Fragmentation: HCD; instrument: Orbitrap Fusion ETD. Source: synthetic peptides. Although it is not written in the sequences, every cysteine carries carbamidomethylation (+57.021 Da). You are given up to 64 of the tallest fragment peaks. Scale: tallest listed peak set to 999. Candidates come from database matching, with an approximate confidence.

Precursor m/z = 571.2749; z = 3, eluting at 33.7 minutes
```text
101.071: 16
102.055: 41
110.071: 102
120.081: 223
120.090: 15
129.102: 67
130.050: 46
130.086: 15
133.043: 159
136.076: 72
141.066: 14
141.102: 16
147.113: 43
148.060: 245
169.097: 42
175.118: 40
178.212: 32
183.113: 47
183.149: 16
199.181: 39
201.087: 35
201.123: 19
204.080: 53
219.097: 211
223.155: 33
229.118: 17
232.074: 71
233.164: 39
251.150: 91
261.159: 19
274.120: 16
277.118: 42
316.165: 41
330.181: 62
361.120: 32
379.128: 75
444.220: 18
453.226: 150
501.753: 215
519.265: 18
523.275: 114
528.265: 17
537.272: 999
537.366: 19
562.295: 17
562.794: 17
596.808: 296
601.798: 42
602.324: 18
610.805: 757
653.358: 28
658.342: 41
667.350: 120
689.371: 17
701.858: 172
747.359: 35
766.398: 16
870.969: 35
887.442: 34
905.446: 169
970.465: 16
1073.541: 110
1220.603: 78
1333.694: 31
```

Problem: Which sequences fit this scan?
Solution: {"HLLTHSSEPAFLCAE": "very high, 99%"}

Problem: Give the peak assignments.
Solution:
148.060,y(1)+
219.097,y(2)+
379.128,y(3)+
251.150,b(2)+
689.371,b(6)+
905.446,b(8)+
453.226,b(8)++
501.753,b(9)++
1073.541,b(10)+
537.272,b(10)++
1220.603,b(11)+
610.805,b(11)++
1333.694,b(12)+
667.350,b(12)++
747.359,b(13)++
130.050,y(1)-H2O+
201.087,y(2)-H2O+
361.120,y(3)-H2O+
887.442,b(8)-H2O+
444.220,b(8)-H2O++
528.265,b(10)-H2O++
601.798,b(11)-H2O++
658.342,b(12)-H2O++
223.155,a(2)+
141.102,internal-PA-CO
169.097,internal-PA
204.080,internal-CA-CO
232.074,internal-CA
233.164,internal-FL-CO
261.159,internal-FL
274.120,internal-LC
316.165,internal-PAF
102.055,immonium E
110.071,immonium H
120.081,immonium F
133.043,immonium C(cam)

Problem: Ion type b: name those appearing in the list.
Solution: b2, b6, b8, b9, b10, b11, b12 and b13.